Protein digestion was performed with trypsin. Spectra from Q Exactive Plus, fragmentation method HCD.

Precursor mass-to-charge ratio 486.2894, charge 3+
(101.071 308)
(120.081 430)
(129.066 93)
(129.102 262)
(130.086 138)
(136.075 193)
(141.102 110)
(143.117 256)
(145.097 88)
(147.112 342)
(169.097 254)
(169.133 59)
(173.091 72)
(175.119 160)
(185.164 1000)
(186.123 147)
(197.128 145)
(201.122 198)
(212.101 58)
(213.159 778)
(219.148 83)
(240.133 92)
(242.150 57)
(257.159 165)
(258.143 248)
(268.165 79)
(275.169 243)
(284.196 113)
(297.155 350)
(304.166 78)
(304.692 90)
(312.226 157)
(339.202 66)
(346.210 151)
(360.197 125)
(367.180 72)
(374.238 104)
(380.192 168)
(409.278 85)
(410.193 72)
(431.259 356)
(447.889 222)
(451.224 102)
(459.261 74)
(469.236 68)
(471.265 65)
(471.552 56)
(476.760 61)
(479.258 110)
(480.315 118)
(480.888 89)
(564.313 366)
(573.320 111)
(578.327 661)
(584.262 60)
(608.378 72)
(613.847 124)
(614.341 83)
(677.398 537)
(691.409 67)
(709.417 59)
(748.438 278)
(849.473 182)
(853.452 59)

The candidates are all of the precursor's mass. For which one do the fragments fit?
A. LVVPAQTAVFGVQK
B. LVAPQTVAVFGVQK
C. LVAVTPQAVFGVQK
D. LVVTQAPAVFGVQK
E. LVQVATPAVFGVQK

Choice A, LVVPAQTAVFGVQK. Matched ions (b and y): 16 for A, 11 for B, 11 for C, 12 for D and 10 for E.

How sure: confident
Labelled peaks: 147.11 y1, 275.17 y2, 374.24 y3, 431.26 y4, 578.33 y5, 677.40 y6, 339.20 y6++, 748.44 y7, 849.47 y8, 573.32 y11++, 213.16 b2, 312.23 b3, 409.28 b4, 480.32 b5, 608.38 b6, 709.42 b7, 129.10 y1-H2O, 130.09 y1-NH3, 257.16 y2-H2O, 258.14 y2-NH3, 564.31 y11-H2O++, 613.85 y12-H2O++, 614.34 y12-NH3++, 691.41 b7-H2O, 185.16 a2, 141.10 internal-PA-CO, 145.10 internal-TA-CO, 169.10 internal-PA, 169.13 internal-VP-CO, 173.09 internal-TA, 197.13 internal-VP, 268.17 internal-VPA, 297.16 internal-PAQ, 304.17 internal-VFG, 469.24 internal-PAQTA, 101.07 Imm-Q, 120.08 Imm-F